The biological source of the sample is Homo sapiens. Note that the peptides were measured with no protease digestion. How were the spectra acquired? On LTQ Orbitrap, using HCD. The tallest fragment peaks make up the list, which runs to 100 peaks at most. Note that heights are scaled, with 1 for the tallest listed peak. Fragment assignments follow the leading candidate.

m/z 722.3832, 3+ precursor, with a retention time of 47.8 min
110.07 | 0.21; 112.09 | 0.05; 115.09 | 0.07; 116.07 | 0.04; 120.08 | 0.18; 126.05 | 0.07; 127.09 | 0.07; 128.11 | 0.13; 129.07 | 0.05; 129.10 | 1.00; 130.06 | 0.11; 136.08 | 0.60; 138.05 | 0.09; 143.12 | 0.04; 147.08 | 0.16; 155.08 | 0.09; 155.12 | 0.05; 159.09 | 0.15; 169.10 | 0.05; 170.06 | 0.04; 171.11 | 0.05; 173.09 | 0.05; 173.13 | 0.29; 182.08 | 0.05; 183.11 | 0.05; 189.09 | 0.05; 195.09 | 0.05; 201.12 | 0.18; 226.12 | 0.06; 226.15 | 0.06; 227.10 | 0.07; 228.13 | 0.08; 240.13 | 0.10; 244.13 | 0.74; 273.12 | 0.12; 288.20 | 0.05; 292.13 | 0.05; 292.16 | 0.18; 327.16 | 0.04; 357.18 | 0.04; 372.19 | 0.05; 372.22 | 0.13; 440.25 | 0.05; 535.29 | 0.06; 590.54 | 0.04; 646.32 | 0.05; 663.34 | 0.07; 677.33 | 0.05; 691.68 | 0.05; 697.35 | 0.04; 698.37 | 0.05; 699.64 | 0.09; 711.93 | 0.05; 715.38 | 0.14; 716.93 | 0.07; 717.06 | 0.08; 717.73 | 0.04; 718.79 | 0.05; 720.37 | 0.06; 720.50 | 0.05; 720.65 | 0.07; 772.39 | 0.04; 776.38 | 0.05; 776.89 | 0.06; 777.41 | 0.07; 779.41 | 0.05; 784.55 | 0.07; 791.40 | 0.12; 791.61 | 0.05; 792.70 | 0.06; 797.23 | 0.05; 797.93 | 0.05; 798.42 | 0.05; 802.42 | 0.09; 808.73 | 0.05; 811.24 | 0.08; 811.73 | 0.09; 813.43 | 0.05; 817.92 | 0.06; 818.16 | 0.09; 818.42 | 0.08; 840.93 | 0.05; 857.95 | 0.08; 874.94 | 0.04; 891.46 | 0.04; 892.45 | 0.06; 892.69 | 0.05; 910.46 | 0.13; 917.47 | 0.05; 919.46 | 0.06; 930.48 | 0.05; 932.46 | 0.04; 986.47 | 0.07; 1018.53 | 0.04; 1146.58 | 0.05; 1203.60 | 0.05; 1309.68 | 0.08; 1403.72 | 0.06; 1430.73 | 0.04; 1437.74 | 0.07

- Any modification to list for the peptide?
  No modification to report.

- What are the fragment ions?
  147.08 → y1
244.13 → y2
372.22 → y3
535.29 → y4
663.34 → y5
891.46 → y7
201.12 → b2
372.19 → b4
1403.72 → b12
129.07 → y1-H2O
226.12 → y2-H2O
227.10 → y2-NH3
646.32 → y5-NH3
183.11 → b2-H2O
240.13 → b3-H2O
697.35 → b7-NH3
173.13 → a2
273.12 → internal TGN
357.18 → internal EVQ
112.09 → imm. R-NH3
136.08 → imm. Y

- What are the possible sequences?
  VTGNLQTQRYLEVQYKPQ [confident, 99%]

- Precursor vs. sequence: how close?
  From the calculated m/z, 722.3832, an error of 0.0 ppm follows.